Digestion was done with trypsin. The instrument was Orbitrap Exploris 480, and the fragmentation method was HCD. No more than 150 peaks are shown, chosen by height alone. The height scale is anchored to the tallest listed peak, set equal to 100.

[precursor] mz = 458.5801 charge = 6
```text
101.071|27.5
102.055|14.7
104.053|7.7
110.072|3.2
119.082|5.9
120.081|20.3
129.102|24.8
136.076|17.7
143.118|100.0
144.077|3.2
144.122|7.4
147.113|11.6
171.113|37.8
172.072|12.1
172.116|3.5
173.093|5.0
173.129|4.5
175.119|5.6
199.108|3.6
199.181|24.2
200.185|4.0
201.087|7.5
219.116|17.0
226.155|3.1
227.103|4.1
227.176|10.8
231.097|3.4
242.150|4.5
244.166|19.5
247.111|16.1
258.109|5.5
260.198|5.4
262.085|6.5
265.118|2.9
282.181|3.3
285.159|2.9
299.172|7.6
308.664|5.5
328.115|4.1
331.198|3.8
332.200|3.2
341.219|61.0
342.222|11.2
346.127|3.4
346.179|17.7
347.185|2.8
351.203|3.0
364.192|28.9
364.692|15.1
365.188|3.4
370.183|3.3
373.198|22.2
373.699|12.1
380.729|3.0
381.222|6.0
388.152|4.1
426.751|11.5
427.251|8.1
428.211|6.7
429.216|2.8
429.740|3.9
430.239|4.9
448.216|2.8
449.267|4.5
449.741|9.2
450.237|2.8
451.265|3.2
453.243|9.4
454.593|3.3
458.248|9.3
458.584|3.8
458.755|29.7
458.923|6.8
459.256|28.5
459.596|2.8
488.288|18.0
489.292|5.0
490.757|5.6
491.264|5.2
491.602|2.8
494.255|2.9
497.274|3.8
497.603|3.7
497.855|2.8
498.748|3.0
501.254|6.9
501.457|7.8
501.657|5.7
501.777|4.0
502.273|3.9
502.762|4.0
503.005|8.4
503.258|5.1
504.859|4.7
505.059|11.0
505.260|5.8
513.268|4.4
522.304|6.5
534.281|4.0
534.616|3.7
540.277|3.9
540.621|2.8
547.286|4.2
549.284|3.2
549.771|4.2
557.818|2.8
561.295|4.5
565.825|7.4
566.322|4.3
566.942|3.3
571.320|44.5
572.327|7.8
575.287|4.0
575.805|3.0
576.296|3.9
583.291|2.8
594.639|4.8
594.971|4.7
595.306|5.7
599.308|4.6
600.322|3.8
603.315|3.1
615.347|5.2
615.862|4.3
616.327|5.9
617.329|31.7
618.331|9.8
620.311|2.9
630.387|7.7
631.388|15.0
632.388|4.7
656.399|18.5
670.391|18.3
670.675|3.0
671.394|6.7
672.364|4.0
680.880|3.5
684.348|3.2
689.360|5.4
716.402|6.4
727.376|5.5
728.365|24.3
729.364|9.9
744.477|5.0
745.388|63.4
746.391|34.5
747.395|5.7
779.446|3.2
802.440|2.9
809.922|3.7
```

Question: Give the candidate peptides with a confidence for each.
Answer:
- LLPEKGTPEYEEMVKSHQKAYLR	0.99

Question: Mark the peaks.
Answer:
mz,ion
175.119,y1
451.265,y3
522.304,y4
501.777,y8++
565.825,y9++
680.880,y11++
497.274,y12+++
809.922,y13++
540.277,y13+++
594.639,y14+++
227.176,b2
381.222,y6-NH3++
672.364,y11-NH3++
282.181,b5-H2O++
620.311,b11-H2O++
199.181,a2
101.071,Imm-Q
102.055,Imm-E
104.053,Imm-M
110.072,Imm-H
136.076,Imm-Y
200.185,a2 isotope
566.322,y9++ isotope
594.971,y14+++ isotope
595.306,y14+++ 2nd isotope

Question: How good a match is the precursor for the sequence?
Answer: Using the theoretical m/z of 458.5766, one obtains an error of +7.6 ppm.